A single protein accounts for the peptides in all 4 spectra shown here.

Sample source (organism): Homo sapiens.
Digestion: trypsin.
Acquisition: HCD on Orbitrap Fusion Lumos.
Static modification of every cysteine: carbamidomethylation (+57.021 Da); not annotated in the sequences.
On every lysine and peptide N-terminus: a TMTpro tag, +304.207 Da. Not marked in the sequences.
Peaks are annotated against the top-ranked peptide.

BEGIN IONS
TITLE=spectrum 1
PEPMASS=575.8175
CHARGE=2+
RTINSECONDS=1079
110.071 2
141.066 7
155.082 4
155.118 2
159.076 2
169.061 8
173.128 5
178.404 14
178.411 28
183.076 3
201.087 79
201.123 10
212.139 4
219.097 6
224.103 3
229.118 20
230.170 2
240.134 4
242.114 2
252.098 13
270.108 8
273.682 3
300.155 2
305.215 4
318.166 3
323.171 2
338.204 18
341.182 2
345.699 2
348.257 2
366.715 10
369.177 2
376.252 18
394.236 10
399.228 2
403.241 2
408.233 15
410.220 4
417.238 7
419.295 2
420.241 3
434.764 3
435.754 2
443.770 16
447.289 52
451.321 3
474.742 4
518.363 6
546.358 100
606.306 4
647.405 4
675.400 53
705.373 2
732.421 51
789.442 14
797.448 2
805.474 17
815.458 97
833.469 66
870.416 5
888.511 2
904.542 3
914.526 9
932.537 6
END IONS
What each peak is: y2 +EA 219.097, y3 +V 318.166, b1 +A 376.252, b2 +A 447.289, b3 +V 546.358, b4 +E 675.400, b5 +G 732.421, b6 +T 833.469, b7 +V 932.537, y2-18 201.087, y3-18 300.155, b6-18 815.458, b7-18 914.526, a1 348.257, a2 419.295, a3 518.363, a4 647.405, a6 805.474, a7 904.542, internal GT-18 141.066, internal GT 159.076, internal TV-28 173.128, internal TV 201.123, internal VE 229.118, whole tag 305.215
Interpretation: AAVEGTVEA
Certainty: 0.99

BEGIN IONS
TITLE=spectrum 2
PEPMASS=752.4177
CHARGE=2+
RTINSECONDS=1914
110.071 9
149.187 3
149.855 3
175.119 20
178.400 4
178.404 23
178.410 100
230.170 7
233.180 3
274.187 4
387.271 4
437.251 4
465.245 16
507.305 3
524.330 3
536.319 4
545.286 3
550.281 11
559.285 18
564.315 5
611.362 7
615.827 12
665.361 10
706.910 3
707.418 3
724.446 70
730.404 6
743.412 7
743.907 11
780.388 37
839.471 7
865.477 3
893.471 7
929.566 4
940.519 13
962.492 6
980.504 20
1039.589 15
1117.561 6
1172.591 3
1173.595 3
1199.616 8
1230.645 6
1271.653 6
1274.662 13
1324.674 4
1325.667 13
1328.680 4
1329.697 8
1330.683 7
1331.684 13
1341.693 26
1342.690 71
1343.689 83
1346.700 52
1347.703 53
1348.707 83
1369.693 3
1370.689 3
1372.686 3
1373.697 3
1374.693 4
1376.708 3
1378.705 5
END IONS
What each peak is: y1 +R 175.119, y2 +V 274.187, y3 +L 387.271, y4 +H 524.330, y5 +S 611.362, y6 +I 724.446, y7 +D 839.471, y8 +T 940.519, y9 +V 1039.589, b1 +C 465.245, b2 +V 564.315, b3 +T 665.361, b4 +D 780.388, b5 +I 893.471, b6 +S 980.504, b7 +H 1117.561, b7^2 559.285, b8 +L 1230.645, b8^2 615.827, y4-17 507.305, y6-17 707.418, b6-18 962.492, b7-18^2 550.281, a1 437.251, a2 536.319, a5 865.477, precursor-18^2 743.412, precursor-17^2 743.907, immonium H 110.071
Interpretation: CVTDISHLVR
Certainty: 0.99

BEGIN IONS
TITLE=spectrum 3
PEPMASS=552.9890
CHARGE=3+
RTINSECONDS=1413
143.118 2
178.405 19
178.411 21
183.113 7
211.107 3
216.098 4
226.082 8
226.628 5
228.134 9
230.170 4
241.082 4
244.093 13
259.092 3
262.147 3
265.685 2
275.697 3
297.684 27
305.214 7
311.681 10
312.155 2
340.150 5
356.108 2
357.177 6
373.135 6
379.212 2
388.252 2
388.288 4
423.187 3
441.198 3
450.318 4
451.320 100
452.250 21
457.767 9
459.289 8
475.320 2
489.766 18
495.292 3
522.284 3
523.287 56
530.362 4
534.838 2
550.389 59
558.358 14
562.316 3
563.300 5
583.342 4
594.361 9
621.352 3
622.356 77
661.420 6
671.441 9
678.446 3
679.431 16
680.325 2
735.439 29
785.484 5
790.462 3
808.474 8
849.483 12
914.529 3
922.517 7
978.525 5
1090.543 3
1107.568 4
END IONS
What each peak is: y1 +K 451.320, y2 +V 550.389, y2^2 275.697, y3 +Q[+0.9840] 679.431, y4 +E 808.474, y5 +N 922.517, b1 +M[+15.9949] 452.250, b2 +A 523.287, b3 +V 622.356, b4 +L 735.439, b5 +N 849.483, b6 +E 978.525, b7 +Q[+0.9840] 1107.568, y3-18 661.420, y4-18 790.462, b2-64 459.289, b3-64 558.358, b4-64 671.441, b5-64 785.484, b6-64 914.529, b7-17 1090.543, a2 495.292, a3 594.361, internal NE-28 216.098, internal NE-18 226.082, internal LN 228.134, internal EQ[+0.9840]-18 241.082, internal NE 244.093, internal EQ[+0.9840] 259.092, internal LNE 357.177, internal NEQ[+0.9840] 373.135, whole tag 305.214
Interpretation: M[+15.9949]AVLNEQ[+0.9840]VK
Certainty: 0.99

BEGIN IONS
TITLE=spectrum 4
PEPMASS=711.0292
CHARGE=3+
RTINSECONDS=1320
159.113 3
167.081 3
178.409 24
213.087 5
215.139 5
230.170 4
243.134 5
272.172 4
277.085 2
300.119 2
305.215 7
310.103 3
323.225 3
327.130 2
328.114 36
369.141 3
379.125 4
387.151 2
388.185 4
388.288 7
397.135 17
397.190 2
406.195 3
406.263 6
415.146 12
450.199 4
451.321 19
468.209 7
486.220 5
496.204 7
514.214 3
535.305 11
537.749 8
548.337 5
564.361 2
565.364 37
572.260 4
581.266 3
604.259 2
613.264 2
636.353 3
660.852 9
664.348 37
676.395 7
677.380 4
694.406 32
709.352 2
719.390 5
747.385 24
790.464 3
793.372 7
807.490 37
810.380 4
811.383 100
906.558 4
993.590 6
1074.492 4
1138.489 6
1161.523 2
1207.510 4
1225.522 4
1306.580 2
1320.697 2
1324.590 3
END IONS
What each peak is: y1 +K 451.321, y2 +N 565.364, y3 +E 694.406, y4 +L 807.490, y5 +V 906.558, y6 +S 993.590, y9 +PN[+0.9840]D 1320.697, y9^2 660.852, b1 +T 406.263, b2 +E 535.305, b3 +E 664.348, b4 +M[+15.9949] 811.383, b7 +PN[+0.9840]D 1138.489, b8 +S 1225.522, b9 +V 1324.590, y2-17 548.337, y3-18 676.395, y3-17 677.380, y4-17 790.464, b4-64 747.385, b4-18 793.372, b7-64 1074.492, b8-64 1161.523, b8-18 1207.510, b9-18 1306.580, a3 636.353, internal PN[+0.9840] 213.087, internal LE-28 215.139, internal LE 243.134, internal EM[+15.9949] 277.085, internal PN[+0.9840]D 328.114, internal PN[+0.9840]DS 415.146, internal PN[+0.9840]DSV 514.214, whole tag 305.215
Interpretation: TEEM[+15.9949]PN[+0.9840]DSVLENK
Certainty: 0.90

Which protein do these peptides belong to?
Nuclear autoantigenic sperm protein (NASP, P49321).

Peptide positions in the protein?
TEEMPNDSVLENK (490-502), MAVLNEQVK (618-626), CVTDISHLVR (708-717), AAVEGTVEA (771-779).

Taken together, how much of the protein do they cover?
5%, that is 41 of 788 residues.